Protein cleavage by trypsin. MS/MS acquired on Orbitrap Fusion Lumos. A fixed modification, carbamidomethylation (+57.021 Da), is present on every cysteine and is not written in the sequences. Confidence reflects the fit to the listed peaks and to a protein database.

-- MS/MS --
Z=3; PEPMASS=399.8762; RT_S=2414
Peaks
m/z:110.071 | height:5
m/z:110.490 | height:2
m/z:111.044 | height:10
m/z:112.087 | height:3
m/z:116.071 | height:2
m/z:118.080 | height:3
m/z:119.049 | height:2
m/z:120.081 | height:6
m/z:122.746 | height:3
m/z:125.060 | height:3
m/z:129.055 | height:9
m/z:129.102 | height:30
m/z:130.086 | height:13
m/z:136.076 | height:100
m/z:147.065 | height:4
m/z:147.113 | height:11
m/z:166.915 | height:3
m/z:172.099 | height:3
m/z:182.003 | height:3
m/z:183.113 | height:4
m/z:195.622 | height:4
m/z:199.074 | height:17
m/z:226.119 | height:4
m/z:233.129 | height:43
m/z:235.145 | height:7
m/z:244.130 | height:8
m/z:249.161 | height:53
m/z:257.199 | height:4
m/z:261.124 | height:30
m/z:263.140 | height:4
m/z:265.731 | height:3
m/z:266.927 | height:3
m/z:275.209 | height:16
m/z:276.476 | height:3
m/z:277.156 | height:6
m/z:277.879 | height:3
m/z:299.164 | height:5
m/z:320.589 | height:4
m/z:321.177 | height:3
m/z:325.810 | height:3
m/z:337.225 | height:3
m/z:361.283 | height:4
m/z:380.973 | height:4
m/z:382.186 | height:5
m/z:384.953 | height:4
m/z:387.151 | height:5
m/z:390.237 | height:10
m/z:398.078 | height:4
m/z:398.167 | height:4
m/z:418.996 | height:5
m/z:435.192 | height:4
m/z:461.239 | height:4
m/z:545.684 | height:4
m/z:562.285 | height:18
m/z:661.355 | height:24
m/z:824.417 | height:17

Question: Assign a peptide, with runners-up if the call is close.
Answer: YIPYVGDDKK
How sure: 0.99
Close rivals: nothing close

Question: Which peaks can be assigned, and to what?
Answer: 129.102 (y1-H2O); 130.086 (y1-NH3); 136.076 (Y immonium); 147.113 (y1); 195.622 (y3++); 233.129 (int(PY-CO)); 235.145 (int(YV-CO)); 244.130 (y4-H2O++); 249.161 (a2); 257.199 (y2-H2O); 261.124 (int(PY)); 263.140 (int(YV)); 275.209 (y2); 277.156 (b2); 387.151 (int(VGDD)); 390.237 (y3); 435.192 (int(YVGD)); 461.239 (y8++); 562.285 (y5); 661.355 (y6); 824.417 (y7)

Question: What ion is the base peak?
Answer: m/z 136.076 corresponds to Y immonium, i.e. the immonium ion of tyrosine.

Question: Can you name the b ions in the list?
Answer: b2.

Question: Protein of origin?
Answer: inositol-3-phosphate synthase (PBANKA_1111400, A0A509ANT7), residues 451 to 460.